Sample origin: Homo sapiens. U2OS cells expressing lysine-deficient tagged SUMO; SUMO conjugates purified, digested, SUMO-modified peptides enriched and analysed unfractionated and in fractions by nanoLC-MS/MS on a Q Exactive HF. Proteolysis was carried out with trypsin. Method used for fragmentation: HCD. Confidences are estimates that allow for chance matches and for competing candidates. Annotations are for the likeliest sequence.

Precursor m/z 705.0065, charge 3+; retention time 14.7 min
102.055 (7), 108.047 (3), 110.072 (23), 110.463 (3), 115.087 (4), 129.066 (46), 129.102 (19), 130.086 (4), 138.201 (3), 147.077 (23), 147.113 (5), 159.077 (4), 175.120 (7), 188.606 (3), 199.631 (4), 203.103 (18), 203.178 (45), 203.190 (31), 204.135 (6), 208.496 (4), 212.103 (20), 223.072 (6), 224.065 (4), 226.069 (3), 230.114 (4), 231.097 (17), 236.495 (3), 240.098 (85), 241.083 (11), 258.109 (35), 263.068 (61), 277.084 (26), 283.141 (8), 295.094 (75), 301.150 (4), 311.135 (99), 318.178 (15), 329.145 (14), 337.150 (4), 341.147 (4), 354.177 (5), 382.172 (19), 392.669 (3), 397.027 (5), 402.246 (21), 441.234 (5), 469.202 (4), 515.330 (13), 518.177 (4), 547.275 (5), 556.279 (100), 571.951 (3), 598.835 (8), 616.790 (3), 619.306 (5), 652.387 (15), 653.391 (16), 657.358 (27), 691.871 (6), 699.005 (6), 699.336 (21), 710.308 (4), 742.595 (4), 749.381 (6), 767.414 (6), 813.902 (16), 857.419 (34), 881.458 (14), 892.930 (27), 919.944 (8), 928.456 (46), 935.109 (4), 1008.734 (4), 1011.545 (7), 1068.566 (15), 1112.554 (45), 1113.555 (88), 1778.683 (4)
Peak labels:
* 147.113 = y1
* 204.135 = y2
* 318.178 = y3
* 657.358 = y6
* 1011.545 = y9
* 1068.566 = y10
* 598.835 = y11(2+)
* 691.871 = y13(2+)
* 749.381 = y14(2+)
* 813.902 = y15(2+)
* 857.419 = y16(2+)
* 892.930 = y17(2+)
* 928.456 = y18(2+)
* 619.306 = y18(3+)
* 258.109 = b2
* 329.145 = b3
* 129.102 = y1-18
* 130.086 = y1-17
* 919.944 = y18-17(2+)
* 240.098 = b2-18
* 241.083 = b2-17
* 311.135 = b3-18
* 382.172 = b4-18
* 469.202 = b5-18
* 102.055 = a1
* 230.114 = a2
* 301.150 = a3
* 699.005 = p-18(3+)
* 699.336 = p-17(3+)
Proposed peptides:
1. EQAASEDADKGPKEPLENGK [near certain, 99%]
Formula: C87H141N25O36
Monoisotopic mass: 2111.9971 Da
Mass error: +0.3 ppm
Protein match: Zinc finger protein 496 (ZNF496, Q96IT1)
Location: 498-517
Order not shown by the fragments: E1-Q2, A8-D9, P12-E14, P15-E17